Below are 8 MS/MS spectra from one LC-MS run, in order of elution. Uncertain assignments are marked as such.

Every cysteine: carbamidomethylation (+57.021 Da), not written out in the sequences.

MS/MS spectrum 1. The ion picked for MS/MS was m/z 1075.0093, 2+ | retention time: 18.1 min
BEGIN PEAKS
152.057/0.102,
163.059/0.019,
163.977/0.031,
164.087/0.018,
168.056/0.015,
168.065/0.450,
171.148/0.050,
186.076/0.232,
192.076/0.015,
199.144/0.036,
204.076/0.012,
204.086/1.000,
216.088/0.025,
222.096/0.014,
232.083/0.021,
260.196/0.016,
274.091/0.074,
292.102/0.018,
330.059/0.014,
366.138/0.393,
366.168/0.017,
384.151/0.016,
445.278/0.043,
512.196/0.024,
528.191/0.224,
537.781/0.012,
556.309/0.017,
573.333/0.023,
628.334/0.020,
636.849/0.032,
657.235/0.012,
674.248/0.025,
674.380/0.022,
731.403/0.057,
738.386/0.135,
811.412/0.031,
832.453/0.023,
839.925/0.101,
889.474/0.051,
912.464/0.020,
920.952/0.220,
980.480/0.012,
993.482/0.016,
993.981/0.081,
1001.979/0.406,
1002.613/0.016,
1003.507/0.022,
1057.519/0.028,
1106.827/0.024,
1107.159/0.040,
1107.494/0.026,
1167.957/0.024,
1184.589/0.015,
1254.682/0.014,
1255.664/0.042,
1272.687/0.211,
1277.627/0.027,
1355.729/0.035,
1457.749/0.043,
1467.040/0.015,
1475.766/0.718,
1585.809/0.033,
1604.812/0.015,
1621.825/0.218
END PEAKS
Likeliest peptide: VVANGTGTQGQLK with an N-glycan of about 876 Da, composition not settled [high]
Peak annotations: 260.196 (y2), 445.278 (y4), 573.333 (y5), 674.380 (y6), 731.403 (y7), 832.453 (y8), 889.474 (y9), 1003.507 (y10), 537.781 (y11^2), 199.144 (b2), 556.309 (y5-17), 1057.519 (y11-17), 171.148 (a2), 168.065 (HexNAc-2H2O oxonium), 186.076 (HexNAc-H2O oxonium), 204.086 (HexNAc oxonium), 366.138 (HexHexNAc oxonium), 512.196 (HexHexNAcFuc oxonium), 528.191 (Hex2HexNAc oxonium), 636.849 (Y0^2), 738.386 (Y1^2), 811.412 (Y1+Fuc^2), 839.925 (Y2^2), 920.952 (Y3^2), 1001.979 (Y4^2), 1272.687 (Y0), 1475.766 (Y1), 1621.825 (Y1+Fuc)

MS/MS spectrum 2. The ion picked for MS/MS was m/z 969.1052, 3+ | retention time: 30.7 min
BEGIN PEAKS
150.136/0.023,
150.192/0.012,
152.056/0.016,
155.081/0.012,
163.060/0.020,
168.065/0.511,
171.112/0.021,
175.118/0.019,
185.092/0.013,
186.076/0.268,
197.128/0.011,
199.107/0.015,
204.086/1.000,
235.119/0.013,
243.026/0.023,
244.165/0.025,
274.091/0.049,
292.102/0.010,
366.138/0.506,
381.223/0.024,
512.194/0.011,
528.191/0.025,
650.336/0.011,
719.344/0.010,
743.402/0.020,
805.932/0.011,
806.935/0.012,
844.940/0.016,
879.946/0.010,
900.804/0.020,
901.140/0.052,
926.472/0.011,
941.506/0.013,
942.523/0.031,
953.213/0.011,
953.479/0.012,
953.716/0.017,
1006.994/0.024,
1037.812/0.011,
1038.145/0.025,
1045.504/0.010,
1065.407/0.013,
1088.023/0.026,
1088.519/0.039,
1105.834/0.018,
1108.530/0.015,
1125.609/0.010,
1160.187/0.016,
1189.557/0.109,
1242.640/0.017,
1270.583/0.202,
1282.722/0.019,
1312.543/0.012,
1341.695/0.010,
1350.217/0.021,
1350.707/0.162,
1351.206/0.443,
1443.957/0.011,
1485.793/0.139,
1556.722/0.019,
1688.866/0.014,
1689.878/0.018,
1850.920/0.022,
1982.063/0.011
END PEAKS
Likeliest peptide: AEFNITLIHPK with an N-glycan of about 1623 Da, composition not settled [high]
Peak annotations: 244.165 (y2), 381.223 (y3), 168.065 (HexNAc-2H2O oxonium), 186.076 (HexNAc-H2O oxonium), 204.086 (HexNAc oxonium), 366.138 (HexHexNAc oxonium), 528.191 (Hex2HexNAc oxonium), 743.402 (Y1^2), 844.940 (Y2^2), 1006.994 (Y4^2), 1088.023 (Y5^2), 1282.722 (Y0), 1485.793 (Y1), 1688.866 (Y2), 1850.920 (Y3), 235.119 (int HP), 1088.519 (Y5^2+i), 1689.878 (Y2+i)

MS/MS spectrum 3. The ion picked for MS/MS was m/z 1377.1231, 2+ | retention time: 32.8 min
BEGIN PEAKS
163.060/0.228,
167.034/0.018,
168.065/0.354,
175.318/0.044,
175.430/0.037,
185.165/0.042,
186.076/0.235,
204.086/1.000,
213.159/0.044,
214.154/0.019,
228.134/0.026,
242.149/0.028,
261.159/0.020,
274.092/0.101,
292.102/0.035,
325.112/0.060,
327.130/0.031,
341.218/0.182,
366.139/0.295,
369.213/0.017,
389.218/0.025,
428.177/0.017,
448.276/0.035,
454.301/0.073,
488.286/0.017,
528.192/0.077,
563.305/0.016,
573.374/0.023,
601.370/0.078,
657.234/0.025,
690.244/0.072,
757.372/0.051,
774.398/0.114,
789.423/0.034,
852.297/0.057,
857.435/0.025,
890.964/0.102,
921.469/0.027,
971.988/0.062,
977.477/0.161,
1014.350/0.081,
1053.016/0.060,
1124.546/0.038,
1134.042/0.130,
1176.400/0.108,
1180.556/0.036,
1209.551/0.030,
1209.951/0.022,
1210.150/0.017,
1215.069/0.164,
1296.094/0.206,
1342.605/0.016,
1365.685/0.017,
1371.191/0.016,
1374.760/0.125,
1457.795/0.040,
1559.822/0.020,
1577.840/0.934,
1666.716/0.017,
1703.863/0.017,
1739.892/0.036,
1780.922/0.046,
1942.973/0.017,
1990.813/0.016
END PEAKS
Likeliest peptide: LVQLFPNDTSLK carrying about 1378 Da of N-glycan of unsettled composition [high]
Peak annotations: 448.276 (y4), 563.305 (y5), 774.398 (y7), 921.469 (y8), 213.159 (b2), 341.218 (b3), 454.301 (b4), 601.370 (b5), 757.372 (y7-17), 185.165 (a2), 573.374 (a5), 168.065 (HexNAc-2H2O oxonium), 186.076 (HexNAc-H2O oxonium), 204.086 (HexNAc oxonium), 366.139 (HexHexNAc oxonium), 528.192 (Hex2HexNAc oxonium), 789.423 (Y1^2), 890.964 (Y2^2), 971.988 (Y3^2), 1053.016 (Y4^2), 1134.042 (Y5^2), 1374.760 (Y0), 1577.840 (Y1), 1780.922 (Y2), 1942.973 (Y3), 214.154 (int QL-28), 228.134 (int VQ), 242.149 (int QL), 261.159 (int LF), 327.130 (int PND), 389.218 (int QLF), 428.177 (int PNDT), 488.286 (int VQLF)

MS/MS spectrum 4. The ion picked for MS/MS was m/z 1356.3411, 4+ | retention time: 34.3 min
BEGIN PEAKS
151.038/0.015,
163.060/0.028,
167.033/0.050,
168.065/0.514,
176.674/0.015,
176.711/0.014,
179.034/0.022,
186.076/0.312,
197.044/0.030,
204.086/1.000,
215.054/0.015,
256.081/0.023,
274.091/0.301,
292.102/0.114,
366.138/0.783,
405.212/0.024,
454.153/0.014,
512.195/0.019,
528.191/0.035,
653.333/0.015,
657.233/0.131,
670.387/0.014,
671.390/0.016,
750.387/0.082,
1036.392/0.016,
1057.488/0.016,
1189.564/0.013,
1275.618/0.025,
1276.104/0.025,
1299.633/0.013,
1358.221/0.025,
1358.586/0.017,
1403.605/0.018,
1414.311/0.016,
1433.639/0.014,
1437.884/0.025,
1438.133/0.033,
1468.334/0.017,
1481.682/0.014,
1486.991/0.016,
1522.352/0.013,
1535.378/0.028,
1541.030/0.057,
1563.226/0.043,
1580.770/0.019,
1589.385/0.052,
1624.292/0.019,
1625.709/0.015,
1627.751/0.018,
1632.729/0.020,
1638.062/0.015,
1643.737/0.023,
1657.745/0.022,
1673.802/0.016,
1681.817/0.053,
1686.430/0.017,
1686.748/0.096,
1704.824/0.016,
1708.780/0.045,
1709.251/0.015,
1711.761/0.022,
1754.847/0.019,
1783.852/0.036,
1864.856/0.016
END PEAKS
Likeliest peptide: no peptide assigned

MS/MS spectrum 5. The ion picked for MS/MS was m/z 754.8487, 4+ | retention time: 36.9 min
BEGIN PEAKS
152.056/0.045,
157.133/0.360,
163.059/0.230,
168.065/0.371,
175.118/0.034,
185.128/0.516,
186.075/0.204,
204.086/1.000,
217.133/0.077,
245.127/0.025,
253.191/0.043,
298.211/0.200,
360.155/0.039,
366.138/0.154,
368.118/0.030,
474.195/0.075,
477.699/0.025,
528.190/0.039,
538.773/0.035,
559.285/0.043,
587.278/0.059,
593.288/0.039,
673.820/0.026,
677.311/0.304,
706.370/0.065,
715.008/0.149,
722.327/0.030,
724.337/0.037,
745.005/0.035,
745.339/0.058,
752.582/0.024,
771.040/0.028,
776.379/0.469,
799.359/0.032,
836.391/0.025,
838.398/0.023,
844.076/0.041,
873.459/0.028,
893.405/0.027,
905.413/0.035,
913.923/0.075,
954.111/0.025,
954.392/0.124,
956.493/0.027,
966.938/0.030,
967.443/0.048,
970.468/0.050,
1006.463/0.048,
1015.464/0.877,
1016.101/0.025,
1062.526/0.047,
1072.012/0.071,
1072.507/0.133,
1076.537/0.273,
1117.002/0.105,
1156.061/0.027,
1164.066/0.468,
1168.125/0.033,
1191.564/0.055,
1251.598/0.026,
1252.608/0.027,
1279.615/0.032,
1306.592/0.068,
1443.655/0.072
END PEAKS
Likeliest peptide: ALLPFDNLHDDPCLLTN[+892.3172]R [high]
Modified residues: an N-glycan of composition HexNAc2Hex3 on N17; Bonds covered: 4 of 17; Residues the ladder does not order: A1-L2, P4-D11, P12-N17
Peak annotations: 175.118 (y1), 873.459 (y7), 913.923 (y15^2), 970.468 (y16^2), 185.128 (b2), 298.211 (b3), 1251.598 (b11), 905.413 (y15-17^2), 157.133 (a2), 168.065 (HexNAc-2H2O oxonium), 186.075 (HexNAc-H2O oxonium), 204.086 (HexNAc oxonium), 366.138 (HexHexNAc oxonium), 528.190 (Hex2HexNAc oxonium), 673.820 (Y3^4), 776.379 (Y1^3), 844.076 (Y2^3), 1062.526 (Y0^2), 1164.066 (Y1^2), 217.133 (int PF-28), 245.127 (int PF), 360.155 (int PFD), 368.118 (int HDD), 474.195 (int PFDN), 587.278 (int PFDNL), 724.337 (int PFDNLH), 1252.608 (b11+i)

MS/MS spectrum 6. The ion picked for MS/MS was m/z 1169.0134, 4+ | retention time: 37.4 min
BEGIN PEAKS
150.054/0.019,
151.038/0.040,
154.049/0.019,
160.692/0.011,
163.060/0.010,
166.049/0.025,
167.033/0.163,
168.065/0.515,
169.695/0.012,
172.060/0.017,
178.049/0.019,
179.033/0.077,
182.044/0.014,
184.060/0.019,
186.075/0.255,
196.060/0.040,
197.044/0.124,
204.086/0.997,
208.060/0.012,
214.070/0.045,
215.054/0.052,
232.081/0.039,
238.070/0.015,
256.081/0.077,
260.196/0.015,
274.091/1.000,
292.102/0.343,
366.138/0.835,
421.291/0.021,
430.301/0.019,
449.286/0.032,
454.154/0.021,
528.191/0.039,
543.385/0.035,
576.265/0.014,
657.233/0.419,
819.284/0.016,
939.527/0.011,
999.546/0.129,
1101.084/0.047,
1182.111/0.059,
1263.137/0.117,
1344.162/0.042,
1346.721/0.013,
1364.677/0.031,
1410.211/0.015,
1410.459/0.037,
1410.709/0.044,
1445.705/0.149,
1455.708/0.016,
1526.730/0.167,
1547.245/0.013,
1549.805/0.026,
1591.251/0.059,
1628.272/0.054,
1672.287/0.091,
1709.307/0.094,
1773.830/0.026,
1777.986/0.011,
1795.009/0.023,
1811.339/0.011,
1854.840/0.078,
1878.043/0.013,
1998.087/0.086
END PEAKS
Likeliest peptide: VVLHPNYSQVDIGLIK carrying about 2878 Da of N-glycan of unsettled composition [high]
Peak annotations: 260.196 (y2), 430.301 (y4), 543.385 (y5), 1346.721 (y12), 449.286 (b4), 421.291 (a4), 168.065 (HexNAc-2H2O oxonium), 186.075 (HexNAc-H2O oxonium), 204.086 (HexNAc oxonium), 274.091 (NeuAc-H2O oxonium), 292.102 (NeuAc oxonium), 366.138 (HexHexNAc oxonium), 528.191 (Hex2HexNAc oxonium), 657.233 (HexHexNAcNeuAc oxonium), 999.546 (Y1^2), 1101.084 (Y2^2), 1182.111 (Y3^2), 1263.137 (Y4^2), 1344.162 (Y5^2), 1795.009 (Y0), 1998.087 (Y1)

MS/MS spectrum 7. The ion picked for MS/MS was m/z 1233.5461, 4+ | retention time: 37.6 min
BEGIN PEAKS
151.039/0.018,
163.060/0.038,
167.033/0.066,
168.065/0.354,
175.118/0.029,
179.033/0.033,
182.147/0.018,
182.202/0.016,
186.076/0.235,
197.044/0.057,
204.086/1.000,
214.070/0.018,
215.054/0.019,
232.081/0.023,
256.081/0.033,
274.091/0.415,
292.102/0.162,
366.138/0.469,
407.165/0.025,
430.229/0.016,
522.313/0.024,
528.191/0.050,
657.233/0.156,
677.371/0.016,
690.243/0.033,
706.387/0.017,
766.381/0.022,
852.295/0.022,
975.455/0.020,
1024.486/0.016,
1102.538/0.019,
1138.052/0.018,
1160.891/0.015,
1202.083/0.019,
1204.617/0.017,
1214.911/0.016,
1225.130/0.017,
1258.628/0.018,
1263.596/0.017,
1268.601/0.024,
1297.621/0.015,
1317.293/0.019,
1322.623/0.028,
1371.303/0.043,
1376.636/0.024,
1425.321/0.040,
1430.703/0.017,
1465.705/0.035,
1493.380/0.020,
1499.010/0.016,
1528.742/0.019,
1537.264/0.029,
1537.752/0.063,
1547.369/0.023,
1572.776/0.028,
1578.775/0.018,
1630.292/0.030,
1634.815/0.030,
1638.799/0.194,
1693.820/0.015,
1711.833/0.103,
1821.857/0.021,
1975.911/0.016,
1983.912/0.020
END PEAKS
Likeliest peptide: VN[+1856.6556]GTWLQAGVVSWGEGCAQPNRPGIYTR as its M+1 isotope [high]
Modified residues: an N-glycan of composition HexNAc3Hex5Fuc1NeuAc1 on N2; Bonds covered: 8 of 27; Residues the ladder does not order: V1-N2, G3-W5, G9-V10, V11-R22, P23-T27
Peak annotations: 175.118 (y1), 706.387 (y6), 1024.486 (y18^2), 1102.538 (y20^2), 1138.052 (y21^2), 1202.083 (y22^2), 1258.628 (y23^2), 1430.703 (y26^2), 1983.912 (b19-17), 168.065 (HexNAc-2H2O oxonium), 186.076 (HexNAc-H2O oxonium), 204.086 (HexNAc oxonium), 274.091 (NeuAc-H2O oxonium), 292.102 (NeuAc oxonium), 366.138 (HexHexNAc oxonium), 528.191 (Hex2HexNAc oxonium), 657.233 (HexHexNAcNeuAc oxonium), 1268.601 (Y4^3), 1322.623 (Y5^3), 1537.264 (Y0^2), 1638.799 (Y1^2), 1711.833 (Y1+Fuc^2)

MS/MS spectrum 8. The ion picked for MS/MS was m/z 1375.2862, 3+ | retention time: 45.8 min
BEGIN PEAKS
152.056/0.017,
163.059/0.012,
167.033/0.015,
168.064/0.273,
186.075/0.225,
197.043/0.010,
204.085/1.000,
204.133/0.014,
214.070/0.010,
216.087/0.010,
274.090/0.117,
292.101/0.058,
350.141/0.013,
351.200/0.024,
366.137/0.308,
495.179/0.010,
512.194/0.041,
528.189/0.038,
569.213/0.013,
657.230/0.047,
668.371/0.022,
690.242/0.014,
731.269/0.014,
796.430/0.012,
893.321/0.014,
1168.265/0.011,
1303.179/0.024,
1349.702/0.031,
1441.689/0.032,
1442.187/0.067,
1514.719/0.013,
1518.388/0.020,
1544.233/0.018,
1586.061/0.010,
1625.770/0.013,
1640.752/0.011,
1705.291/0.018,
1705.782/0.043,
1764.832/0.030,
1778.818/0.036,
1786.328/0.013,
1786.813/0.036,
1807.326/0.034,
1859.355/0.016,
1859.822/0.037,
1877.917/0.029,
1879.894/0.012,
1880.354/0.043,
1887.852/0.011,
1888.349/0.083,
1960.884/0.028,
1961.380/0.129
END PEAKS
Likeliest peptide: GTEVNTTVIGENDPIDEVQGFLFGK, glycosylated (about 1445 Da of glycan, composition uncertain) [high]
Peak annotations: 204.133 (y2), 351.200 (y3), 668.371 (y6), 796.430 (y7), 1349.702 (y12), 1764.832 (y16), 1877.917 (y17), 168.064 (HexNAc-2H2O oxonium), 186.075 (HexNAc-H2O oxonium), 204.085 (HexNAc oxonium), 366.137 (HexHexNAc oxonium), 512.194 (HexHexNAcFuc oxonium), 528.189 (Hex2HexNAc oxonium), 1441.689 (Y1^2), 1514.719 (Y1+Fuc^2), 1705.291 (Y4^2), 1442.187 (Y1^2+i), 1705.782 (Y4^2+i)

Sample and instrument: Tissue samples come in paired C and N pieces from nine donors (G2–G10), possibly cancer and adjacent normal tissue. Plasma and RB samples were processed in triplicate with additional pretreatment variants (SMSC, RPR). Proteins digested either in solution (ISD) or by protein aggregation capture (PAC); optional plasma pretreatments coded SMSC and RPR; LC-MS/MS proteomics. Proteins were proteolysed with trypsin. Peptides were fragmented with HCD.